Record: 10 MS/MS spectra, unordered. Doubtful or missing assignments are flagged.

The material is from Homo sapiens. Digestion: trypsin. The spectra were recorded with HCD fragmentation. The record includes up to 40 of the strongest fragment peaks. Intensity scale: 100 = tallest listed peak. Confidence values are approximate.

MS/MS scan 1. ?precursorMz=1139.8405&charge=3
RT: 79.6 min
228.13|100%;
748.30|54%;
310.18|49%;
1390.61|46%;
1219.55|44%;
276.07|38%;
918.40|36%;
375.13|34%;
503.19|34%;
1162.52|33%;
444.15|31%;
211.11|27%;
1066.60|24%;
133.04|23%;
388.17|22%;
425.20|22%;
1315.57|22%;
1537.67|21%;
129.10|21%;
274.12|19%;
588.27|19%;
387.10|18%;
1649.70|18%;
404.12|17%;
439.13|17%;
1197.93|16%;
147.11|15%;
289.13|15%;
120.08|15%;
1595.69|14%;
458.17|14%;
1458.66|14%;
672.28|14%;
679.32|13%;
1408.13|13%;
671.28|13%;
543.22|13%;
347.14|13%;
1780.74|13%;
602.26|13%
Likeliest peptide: VQC(+57.02)DVSVGFIC(+57.02)KNEDQFGNGPFGLC(+57.02)YDYK with an M+1 precursor
Conf.: highly likely
Competing matches: none close
Modifications: carbamidomethylation on C3, carbamidomethylation on C11 and carbamidomethylation on C25
Molecular formula: C150H218N38O48S3
Protein's organism: Homo sapiens
What each peak is: F immonium 120.08; y(1)-H2O 129.10; C(cam) immonium 133.04; y(1) 147.11; b(2)-NH3 211.11; b(2) 228.13; int IC(+57.02) 274.12; int C(+57.02)D 276.07; int C(+57.02)K 289.13; y(2) 310.18; int C(+57.02)DV 375.13; b(3) 388.17; int QC(+57.02)D 404.12; y(3) 425.20; int C(+57.02)YD 439.13; b(4) 503.19; y(4) 588.27; b(5) 602.26; b(6)-H2O 671.28; y(5) 748.30; y(7) 918.40; y(9) 1162.52; y(10) 1219.55; y(11)-H2O 1315.57; y(12) 1390.61; y(24)²⁺ 1408.13; y(13) 1537.67

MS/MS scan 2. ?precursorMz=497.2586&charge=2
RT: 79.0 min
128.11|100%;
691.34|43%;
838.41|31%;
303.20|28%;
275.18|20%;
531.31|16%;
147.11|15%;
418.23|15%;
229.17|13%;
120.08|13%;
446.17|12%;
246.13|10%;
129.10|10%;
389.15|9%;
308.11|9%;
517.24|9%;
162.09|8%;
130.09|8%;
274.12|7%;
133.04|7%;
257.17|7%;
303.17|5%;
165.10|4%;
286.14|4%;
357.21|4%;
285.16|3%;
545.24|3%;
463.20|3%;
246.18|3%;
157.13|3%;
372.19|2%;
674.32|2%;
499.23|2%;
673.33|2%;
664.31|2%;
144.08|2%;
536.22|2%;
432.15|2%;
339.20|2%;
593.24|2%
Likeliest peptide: (+42.01)-IFC(+57.02)LDGVK
Conf.: almost certain
Competing matches: none close
Modifications: acetylation on the N-terminus and carbamidomethylation on C3
Molecular formula: C45H72N10O13S
Protein's organism: Homo sapiens
What each peak is: F immonium 120.08; a(1) 128.11; y(1)-H2O 129.10; y(1)-NH3 130.09; C(cam) immonium 133.04; y(1) 147.11; int C(+57.02)L-CO 246.13; y(2) 246.18; int C(+57.02)L 274.12; a(2) 275.18; b(2)-H2O 285.16; int LDG 286.14; b(2) 303.17; y(3) 303.20; int FC(+57.02) 308.11; int C(+57.02)LD 389.15; y(4) 418.23; int C(+57.02)LDG 446.17; b(3) 463.20; y(5) 531.31; int FC(+57.02)LD 536.22; y(6)-H2O 673.33; y(6)-NH3 674.32; y(6) 691.34; y(7) 838.41

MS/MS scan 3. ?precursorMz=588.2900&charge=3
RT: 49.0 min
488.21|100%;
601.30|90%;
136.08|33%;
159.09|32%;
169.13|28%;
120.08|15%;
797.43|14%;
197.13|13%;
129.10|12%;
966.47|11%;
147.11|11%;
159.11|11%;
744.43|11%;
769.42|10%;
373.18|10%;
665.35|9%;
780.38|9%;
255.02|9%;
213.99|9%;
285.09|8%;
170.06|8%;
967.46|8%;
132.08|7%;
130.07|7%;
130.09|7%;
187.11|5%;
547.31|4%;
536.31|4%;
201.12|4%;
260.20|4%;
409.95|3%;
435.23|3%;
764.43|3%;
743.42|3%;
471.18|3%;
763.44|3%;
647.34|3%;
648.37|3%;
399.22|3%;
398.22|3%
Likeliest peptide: RTDDIPVWDQ(+0.98)EFLK
Conf.: highly likely
Competing matches: none close
Modifications: deamidation on Q10
Molecular formula: C80H119N19O26
Protein's organism: Homo sapiens
What each peak is: F immonium 120.08; y(1)-H2O 129.10; y(1)-NH3 130.09; y(1) 147.11; W immonium 159.09; int PV-CO 169.13; int PV 197.13; y(2) 260.20; b(3) 373.18; b(4)-NH3 471.18; b(4) 488.21; y(4) 536.31; b(5) 601.30; y(5)-H2O 647.34; y(5) 665.35; y(6) 780.38; y(7) 966.47

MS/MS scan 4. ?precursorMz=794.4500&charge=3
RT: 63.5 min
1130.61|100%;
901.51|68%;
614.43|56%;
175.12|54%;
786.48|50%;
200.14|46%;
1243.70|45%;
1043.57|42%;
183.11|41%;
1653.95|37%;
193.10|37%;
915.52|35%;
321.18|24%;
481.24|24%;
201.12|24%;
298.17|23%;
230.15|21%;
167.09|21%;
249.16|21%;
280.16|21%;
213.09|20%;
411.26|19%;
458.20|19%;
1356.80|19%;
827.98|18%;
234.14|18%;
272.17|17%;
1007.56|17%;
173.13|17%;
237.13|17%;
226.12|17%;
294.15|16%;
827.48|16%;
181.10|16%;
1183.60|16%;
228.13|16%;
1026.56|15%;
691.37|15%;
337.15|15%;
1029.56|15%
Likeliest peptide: QVGN(+0.98)VTKPTVIISQEGDKVVIR
Conf.: more likely than not
Competing matches: QVGNVTKPTVIISQEGDKVVIR with an M+1 precursor - less likely; Q(+0.98)VGNVTKPTVIISQEGDKVVIR - less likely
Protein's organism: Homo sapiens
What each peak is for the first candidate: int VT-CO 173.13; y(1) 175.12; int VT-H2O 183.11; a(2) 200.14; int VT 201.12; b(2) 228.13; int TK 230.15; int PTV-H2O 280.16; int PTV 298.17; int PTVI 411.26; b(5)-H2O 481.24; y(5) 614.43; y(7) 786.48; y(15)²⁺ 827.48; y(15)²⁺ M+1 827.98; y(8) 915.52; b(10)-H2O 1007.56; y(9)-NH3 1026.56; y(9) 1043.57; y(10) 1130.61; y(11) 1243.70; y(12) 1356.80; y(15) 1653.95

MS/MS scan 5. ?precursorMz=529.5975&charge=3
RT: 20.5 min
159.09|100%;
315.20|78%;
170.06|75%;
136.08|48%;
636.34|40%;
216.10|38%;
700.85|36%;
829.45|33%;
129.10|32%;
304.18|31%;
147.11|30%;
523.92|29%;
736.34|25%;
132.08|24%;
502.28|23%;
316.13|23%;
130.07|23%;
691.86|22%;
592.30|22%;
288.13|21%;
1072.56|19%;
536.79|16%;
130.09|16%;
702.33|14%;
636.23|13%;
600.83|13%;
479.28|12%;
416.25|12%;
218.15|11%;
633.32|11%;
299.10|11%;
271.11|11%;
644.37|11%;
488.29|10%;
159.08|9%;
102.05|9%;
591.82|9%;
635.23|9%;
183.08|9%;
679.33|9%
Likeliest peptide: WEAQN(+0.98)KGQDLTPAK
Conf.: highly likely
Competing matches: none close
Modifications: deamidation on N5
Molecular formula: C69H107N19O24
Protein's organism: Homo sapiens
What each peak is: E immonium 102.05; y(1)-H2O 129.10; y(1)-NH3 130.09; y(1) 147.11; W immonium 159.09; y(2) 218.15; a(2) 288.13; y(3) 315.20; b(2) 316.13; y(4) 416.25; y(9)²⁺ 479.28; p-NH3³⁺ 523.92; y(10)²⁺ 536.79; y(11)-H2O²⁺ 591.82; y(11)-NH3²⁺ 592.30; y(12)²⁺ 636.34; y(6) 644.37; y(13)-H2O²⁺ 691.86; y(13)²⁺ 700.85; y(8) 829.45; y(10) 1072.56

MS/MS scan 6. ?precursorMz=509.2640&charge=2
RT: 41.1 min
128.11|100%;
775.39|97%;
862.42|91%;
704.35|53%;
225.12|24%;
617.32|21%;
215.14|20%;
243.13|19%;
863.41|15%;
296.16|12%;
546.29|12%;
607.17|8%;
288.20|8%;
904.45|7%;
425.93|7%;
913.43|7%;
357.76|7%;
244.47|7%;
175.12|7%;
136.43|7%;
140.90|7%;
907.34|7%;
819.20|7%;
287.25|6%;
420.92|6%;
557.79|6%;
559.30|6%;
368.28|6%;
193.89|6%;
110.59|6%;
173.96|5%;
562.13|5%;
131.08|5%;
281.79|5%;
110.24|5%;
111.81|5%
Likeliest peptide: (+42.01)-ISASAEELR
Conf.: almost certain
Competing matches: none close
Modifications: acetylation on the N-terminus
Molecular formula: C42H72N12O17
Protein's organism: Homo sapiens
What each peak is: a(1) 128.11; y(1) 175.12; a(2) 215.14; b(2)-H2O 225.12; b(2) 243.13; y(2) 288.20; b(3)-H2O 296.16; y(4) 546.29; y(5) 617.32; y(6) 704.35; y(7) 775.39; y(8) 862.42

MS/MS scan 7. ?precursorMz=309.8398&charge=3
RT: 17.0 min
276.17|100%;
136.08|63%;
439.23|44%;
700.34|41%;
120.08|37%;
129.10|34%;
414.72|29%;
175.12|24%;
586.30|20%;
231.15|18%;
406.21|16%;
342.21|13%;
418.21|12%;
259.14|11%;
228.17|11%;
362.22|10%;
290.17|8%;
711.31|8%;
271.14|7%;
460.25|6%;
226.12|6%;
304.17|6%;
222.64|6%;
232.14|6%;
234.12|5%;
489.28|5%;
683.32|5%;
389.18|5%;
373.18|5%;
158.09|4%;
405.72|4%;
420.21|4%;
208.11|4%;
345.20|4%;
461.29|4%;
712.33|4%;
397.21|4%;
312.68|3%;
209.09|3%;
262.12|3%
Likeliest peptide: VKNFYTR
Conf.: almost certain
Competing matches: none close
Modifications: none
Molecular formula: C43H66N12O11
Protein's organism: Homo sapiens
What each peak is: F immonium 120.08; Y immonium 136.08; y(1)-NH3 158.09; y(1) 175.12; b(2) 228.17; y(2)-NH3 259.14; y(2) 276.17; p-NH3³⁺ 304.17; b(3) 342.21; y(6)-NH3²⁺ 406.21; y(6)²⁺ 414.72; y(3) 439.23; b(4) 489.28; y(4) 586.30; y(5)-NH3 683.32; y(5) 700.34

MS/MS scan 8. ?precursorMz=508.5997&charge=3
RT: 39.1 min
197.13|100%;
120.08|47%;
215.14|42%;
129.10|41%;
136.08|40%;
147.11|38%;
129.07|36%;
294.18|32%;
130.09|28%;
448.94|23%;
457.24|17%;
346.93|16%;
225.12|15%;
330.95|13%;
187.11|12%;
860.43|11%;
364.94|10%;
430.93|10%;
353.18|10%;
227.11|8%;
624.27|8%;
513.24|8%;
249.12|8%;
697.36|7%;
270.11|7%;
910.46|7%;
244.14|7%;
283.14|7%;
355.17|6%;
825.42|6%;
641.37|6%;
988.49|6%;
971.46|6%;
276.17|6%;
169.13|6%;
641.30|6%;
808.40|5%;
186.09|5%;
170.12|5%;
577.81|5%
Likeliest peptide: EIQSRPGN(+0.98)ALYFK
Conf.: highly likely
Competing matches: none close
Modifications: deamidation on N8
Molecular formula: C69H106N18O21
Protein's organism: Homo sapiens
What each peak is: F immonium 120.08; y(1)-H2O 129.10; y(1)-NH3 130.09; Y immonium 136.08; y(1) 147.11; a(2) 215.14; b(2)-H2O 225.12; int SR 244.14; int PGN(+0.98) 270.11; y(2)-H2O 276.17; y(2) 294.18; b(3)-H2O 353.18; y(3) 457.24; y(5) 641.37; y(8) 910.46

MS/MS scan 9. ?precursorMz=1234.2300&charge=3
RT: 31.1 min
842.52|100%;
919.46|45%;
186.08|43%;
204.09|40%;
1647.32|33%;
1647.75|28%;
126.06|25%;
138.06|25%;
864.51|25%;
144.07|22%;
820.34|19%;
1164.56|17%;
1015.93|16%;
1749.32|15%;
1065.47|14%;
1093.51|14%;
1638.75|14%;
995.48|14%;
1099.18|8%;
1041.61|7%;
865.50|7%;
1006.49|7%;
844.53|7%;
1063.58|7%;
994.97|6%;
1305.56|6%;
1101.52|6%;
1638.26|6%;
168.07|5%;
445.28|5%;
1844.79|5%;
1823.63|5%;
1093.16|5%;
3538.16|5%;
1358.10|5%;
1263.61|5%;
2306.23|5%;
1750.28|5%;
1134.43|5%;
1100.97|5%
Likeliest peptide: LHREFHHGPDPTDTAPGEQAQDVASSPPESSFQK with an M+1 precursor
Conf.: about even
Competing matches: LHREFHHGPDPTDTAPGEQ(+0.98)AQDVASSPPESSFQK - less likely; LHREFHHGPDPTDTAPGEQAQ(+0.98)DVASSPPESSFQK - less likely
What each peak is for the first candidate: y(8) 919.46; y(19)²⁺ 994.97; y(19)²⁺ M+1 995.48; y(9) 1006.49; y(10) 1093.51; y(11) 1164.56; y(31)-H2O²⁺ 1638.26; y(31)-NH3²⁺ 1638.75

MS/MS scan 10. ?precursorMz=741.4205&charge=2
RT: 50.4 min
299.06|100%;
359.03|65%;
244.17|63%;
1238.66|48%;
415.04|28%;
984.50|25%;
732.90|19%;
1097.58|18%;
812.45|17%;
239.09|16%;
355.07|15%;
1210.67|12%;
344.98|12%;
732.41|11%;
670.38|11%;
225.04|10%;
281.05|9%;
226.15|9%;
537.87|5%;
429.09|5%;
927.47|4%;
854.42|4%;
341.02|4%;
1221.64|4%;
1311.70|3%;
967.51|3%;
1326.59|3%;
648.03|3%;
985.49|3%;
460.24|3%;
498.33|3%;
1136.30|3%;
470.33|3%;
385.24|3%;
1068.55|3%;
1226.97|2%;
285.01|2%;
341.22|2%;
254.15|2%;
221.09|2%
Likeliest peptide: (+42.01)-KTLLGDGPVVTDPK
Conf.: almost certain
Competing matches: none close
Modifications: acetylation on the N-terminus
Molecular formula: C66H112N16O22
Protein's organism: Homo sapiens
What each peak is: y(2)-H2O 226.15; y(2) 244.17; b(2)-H2O 254.15; b(3) 385.24; y(4) 460.24; a(4) 470.33; b(4) 498.33; b(6) 670.38; p-H2O²⁺ 732.41; p-NH3²⁺ 732.90; y(8) 812.45; y(9) 927.47; y(10) 984.50; y(11) 1097.58; y(12) 1210.67; b(12)-NH3 1221.64; b(12) 1238.66; y(13) 1311.70